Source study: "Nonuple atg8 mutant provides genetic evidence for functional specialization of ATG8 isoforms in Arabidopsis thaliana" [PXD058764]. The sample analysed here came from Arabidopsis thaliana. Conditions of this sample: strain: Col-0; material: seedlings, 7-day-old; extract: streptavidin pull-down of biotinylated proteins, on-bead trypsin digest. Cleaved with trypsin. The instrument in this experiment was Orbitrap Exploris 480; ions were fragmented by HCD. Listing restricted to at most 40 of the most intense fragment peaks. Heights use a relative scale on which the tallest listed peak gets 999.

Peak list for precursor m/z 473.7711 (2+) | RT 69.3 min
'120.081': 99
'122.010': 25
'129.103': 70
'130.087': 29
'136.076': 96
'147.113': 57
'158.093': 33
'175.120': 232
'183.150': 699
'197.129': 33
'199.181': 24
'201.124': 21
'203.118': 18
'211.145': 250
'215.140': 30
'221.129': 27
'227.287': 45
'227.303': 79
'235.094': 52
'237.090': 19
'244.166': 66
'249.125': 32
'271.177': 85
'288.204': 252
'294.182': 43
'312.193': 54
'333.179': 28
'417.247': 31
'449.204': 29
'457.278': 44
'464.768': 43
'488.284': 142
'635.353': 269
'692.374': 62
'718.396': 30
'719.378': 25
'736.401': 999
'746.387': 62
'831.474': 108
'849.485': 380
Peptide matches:
1. PLTFAEIR: 0.99
Precursor mass error: -0.8 ppm
Bond coverage: 7 of 7
Neutral mass: 945.528 Da
Order taken from the database: none
Labelled peaks: 120.08 [F immonium], 158.09 [y_1-NH3], 175.12 [y_1], 183.15 [a_2], 197.13 [int. LT-H2O], 211.15 [b_2], 215.14 [int. LT], 221.13 [int. TF-CO], 249.13 [int. TF], 271.18 [y_2-NH3], 288.20 [y_2], 294.18 [b_3-H2O], 312.19 [b_3], 417.25 [y_3], 449.20 [int. TFAE], 464.77 [p-H2O^2], 488.28 [y_4], 635.35 [y_5], 718.40 [y_6-H2O], 719.38 [y_6-NH3], 736.40 [y_6], 831.47 [y_7-H2O], 849.49 [y_7]